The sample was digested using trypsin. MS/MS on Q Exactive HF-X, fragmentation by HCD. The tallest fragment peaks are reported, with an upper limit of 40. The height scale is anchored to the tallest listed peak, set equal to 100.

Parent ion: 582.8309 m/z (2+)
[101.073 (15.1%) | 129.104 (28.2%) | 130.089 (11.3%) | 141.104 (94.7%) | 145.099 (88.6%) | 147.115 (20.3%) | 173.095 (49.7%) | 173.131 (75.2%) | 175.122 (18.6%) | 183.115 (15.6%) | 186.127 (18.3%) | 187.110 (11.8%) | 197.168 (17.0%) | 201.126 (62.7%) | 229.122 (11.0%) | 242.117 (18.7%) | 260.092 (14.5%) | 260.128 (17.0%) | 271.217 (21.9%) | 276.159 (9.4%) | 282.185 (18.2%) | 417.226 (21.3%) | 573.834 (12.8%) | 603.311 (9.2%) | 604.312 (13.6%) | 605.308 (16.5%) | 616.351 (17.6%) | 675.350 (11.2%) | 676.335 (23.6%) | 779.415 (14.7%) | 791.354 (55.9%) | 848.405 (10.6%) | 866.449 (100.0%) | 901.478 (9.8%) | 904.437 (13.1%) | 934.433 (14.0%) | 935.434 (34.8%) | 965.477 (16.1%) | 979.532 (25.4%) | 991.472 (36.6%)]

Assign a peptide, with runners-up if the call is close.
[+57.0215]-KISYGVGVER
Probability correct: 85%

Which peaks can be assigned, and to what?
175.122 y1, 186.127 b1, 271.217 a2, 282.185 b2-NH3, 616.351 y6, 779.415 y7, 866.449 y8, 979.532 y9

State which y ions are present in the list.
y1, y6, y7, y8 and y9.

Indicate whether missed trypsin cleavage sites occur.
n = 1; after K1.